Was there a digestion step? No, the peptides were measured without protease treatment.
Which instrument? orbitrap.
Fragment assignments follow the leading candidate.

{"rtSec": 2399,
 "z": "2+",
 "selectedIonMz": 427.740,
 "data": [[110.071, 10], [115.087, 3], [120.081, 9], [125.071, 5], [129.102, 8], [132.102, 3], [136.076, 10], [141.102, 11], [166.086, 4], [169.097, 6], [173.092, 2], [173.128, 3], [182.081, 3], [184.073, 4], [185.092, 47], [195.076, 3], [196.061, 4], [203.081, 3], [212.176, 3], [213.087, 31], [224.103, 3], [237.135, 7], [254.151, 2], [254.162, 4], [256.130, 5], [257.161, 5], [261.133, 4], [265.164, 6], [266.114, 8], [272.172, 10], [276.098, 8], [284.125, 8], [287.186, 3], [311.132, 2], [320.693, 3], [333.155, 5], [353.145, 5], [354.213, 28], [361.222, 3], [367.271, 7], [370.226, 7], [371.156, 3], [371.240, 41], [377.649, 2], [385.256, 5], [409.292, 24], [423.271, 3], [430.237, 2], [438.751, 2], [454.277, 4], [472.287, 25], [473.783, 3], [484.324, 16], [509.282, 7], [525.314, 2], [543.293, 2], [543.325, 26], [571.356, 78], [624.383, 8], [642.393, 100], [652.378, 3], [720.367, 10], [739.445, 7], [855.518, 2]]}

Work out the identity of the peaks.
y_6 at 642.393; y_5 at 571.356; a_2 at 185.092; y_3 at 371.240; b_2 at 213.087; y_3-NH3 at 354.213; y_4 at 484.324; internal-PA-CO at 141.102; b_7-NH3 at 720.367; b_3 at 284.125; y_6-H2O at 624.383; b_3-H2O at 266.114; y_7 at 739.445; y_7++ at 370.226; internal-PA at 169.097; a_3 at 256.130; y_2-NH3 at 257.161; b_4-H2O at 353.145; internal-PR at 254.162; internal-SLPR at 454.277; b_2-H2O at 195.076; b_4 at 371.156; y_7-H2O++ at 361.222

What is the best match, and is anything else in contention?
{"DPASLPRV": "very strong"}

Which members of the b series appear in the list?
b2, b3 and b4.

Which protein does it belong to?
Protein THEMIS2 (THEMIS2, Q5TEJ8), residues 14 to 21.